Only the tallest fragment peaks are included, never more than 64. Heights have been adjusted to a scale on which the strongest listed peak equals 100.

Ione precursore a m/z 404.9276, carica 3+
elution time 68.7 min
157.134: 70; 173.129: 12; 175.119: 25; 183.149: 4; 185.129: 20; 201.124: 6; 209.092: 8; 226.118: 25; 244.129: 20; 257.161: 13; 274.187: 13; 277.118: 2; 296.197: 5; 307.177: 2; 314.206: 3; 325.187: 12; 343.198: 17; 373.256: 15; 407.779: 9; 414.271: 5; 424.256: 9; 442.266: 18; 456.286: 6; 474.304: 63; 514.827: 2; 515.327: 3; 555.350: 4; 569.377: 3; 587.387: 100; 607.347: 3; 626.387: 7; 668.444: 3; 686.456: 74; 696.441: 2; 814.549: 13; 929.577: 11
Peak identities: 157.134 a2; 173.129 int(TV-CO); 175.119 y1; 185.129 b2; 201.124 int(TV); 244.129 int(DK); 257.161 y2-NH3; 274.187 y2; 296.197 int(VIT-H2O); 314.206 int(VIT); 343.198 int(VDK); 373.256 y3; 407.779 y7++; 442.266 int(VDKV); 474.304 y4; 514.827 y9++; 515.327 y9++ 13C; 569.377 y5-H2O; 587.387 y5; 626.387 b6; 668.444 y6-H2O; 686.456 y6; 814.549 y7; 929.577 y8
Best match: ALVDKVITVVR
Probability correct: 99%
PTMs: none
Mass error: +0.7 ppm
Bond coverage: 9 of 10
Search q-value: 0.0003
From protein: Complement component C9 (c9, A0A1S3LT49)
Residues: 419-429
Organism: Salmo salar
Precursor neutral mass: 1211.761 Da

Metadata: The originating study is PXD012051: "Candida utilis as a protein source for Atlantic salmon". organism=Salmo salar. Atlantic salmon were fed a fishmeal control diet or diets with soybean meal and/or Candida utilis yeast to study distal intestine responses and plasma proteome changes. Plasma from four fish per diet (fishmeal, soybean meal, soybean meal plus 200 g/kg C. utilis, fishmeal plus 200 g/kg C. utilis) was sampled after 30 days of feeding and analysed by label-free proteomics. Conditions of this sample: material: blood plasma. Proteins were digested with trypsin. Measurements were performed with Q Exactive as the instrument.